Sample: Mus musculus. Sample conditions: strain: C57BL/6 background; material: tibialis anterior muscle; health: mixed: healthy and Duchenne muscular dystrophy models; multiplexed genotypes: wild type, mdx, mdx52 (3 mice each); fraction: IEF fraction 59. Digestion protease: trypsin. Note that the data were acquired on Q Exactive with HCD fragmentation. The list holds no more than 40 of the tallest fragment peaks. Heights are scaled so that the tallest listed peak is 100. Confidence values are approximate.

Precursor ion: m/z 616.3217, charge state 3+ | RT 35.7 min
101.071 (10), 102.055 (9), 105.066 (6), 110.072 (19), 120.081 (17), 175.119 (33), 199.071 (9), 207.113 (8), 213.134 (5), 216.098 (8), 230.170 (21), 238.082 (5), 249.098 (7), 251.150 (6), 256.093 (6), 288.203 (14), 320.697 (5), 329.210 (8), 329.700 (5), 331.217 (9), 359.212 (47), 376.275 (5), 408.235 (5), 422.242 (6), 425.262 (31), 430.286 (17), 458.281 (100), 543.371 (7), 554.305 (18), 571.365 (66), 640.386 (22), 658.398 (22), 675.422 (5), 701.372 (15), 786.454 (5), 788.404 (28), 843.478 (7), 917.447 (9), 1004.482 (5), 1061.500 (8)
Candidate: [TMT6plex]-EVLSQGSESFEHIR (confident)
Molecular formula: C77[13C]4H128N21[15N]O27
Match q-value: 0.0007
Order taken from the database: none
Matched peaks:
175.119 y1 +R
288.203 y2 +I
425.262 y3 +H
213.134 y3^2
554.305 y4 +E
701.372 y5 +F
788.404 y6 +S
917.447 y7 +E
1004.482 y8 +S
1061.500 y9 +G
359.212 b1 +[TMT6plex]-E
458.281 b2 +V
571.365 b3 +L
658.398 b4 +S
786.454 b5 +Q
843.478 b6 +G
408.235 y3-17
640.386 b4-18
331.217 a1
430.286 a2
543.371 a3
216.098 internal SQ
251.150 internal HI
101.071 immonium Q
102.055 immonium E
110.072 immonium H
120.081 immonium F
230.170 intact tag